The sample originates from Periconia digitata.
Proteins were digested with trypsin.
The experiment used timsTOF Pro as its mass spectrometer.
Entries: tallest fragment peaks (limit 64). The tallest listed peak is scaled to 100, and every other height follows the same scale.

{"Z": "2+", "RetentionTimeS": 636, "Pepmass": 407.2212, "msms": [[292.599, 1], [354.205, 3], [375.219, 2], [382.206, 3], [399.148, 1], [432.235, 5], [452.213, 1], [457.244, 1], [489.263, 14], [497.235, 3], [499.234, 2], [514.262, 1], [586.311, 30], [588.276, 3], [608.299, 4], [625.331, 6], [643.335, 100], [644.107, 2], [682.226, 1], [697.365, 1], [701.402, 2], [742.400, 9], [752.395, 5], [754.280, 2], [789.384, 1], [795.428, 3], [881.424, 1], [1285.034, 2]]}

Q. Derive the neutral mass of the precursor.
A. The m/z less the proton mass (1.00728), all multiplied by 2, is 812.428 Da.

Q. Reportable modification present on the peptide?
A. Negative.

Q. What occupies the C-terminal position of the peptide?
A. That is lysine (K).

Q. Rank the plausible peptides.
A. AVGPGGLDK, confident

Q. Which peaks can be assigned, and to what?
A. {"y(3)": 375.219, "y(4)": 432.235, "y(5)": 489.263, "y(6)": 586.311, "y(7)": 643.335, "y(8)": 742.400, "b(5)": 382.206, "y(7)-18": 625.331}

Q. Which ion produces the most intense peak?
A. m/z 643.335 is assigned as y(7), that is, the last 7 residues (GPGGLDK), charge 1+.

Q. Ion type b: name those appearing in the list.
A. b5.

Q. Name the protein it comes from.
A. 20 kDa chaperonin, chloroplastic (PDIGIT_LOCUS1107, A0A9W4XGW3), residues 49 to 57.

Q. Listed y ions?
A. y3, y4, y5, y6, y7 and y8.